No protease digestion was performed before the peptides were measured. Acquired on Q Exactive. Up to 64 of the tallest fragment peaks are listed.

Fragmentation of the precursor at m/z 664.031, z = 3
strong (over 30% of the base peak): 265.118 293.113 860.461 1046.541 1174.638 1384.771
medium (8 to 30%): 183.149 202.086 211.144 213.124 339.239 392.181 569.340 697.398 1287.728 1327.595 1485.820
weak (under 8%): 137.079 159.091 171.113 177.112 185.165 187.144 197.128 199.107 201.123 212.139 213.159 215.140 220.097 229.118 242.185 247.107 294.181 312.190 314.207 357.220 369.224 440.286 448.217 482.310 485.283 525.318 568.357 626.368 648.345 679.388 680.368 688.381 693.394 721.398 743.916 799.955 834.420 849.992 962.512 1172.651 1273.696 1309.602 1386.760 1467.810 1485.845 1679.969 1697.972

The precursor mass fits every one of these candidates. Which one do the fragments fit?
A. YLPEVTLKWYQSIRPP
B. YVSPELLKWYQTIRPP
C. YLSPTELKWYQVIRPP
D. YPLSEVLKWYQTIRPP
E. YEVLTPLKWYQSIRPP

Option E. Count the b and y ions that match: 9 for A, 3 for B, 3 for C, 3 for D and 15 for E.

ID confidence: 0.99
Ion assignments: Imm-W = 159.09; int TP-CO = 171.11; int PL-CO = 183.15; int VL-CO = 185.17; int LT-CO = 187.14; int LT-H2O = 197.13; int TP = 199.11; int SI = 201.12; int PL = 211.14; y2 = 213.12; int VL = 213.16; int LT = 215.14; int EV = 229.12; int LK = 242.19; a2 = 265.12; b2 = 293.11; int LTP-H2O = 294.18; int LTP = 312.19; int VLT = 314.21; int PLK = 339.24; y3 = 369.22; b3 = 392.18; int TPLK = 440.29; y4 = 482.31; int QSIR = 485.28; int PLKW = 525.32; y5 = 569.34; y6-H2O = 679.39; y6-NH3 = 680.37; int PLKWY = 688.38; y6 = 697.40; y13^2+ = 799.96; y7 = 860.46; y8 = 1046.54; y9 = 1174.64; y10 = 1287.73; y11 = 1384.77; y12-H2O = 1467.81; y12 = 1485.82; y14-H2O = 1679.97; y14 = 1697.97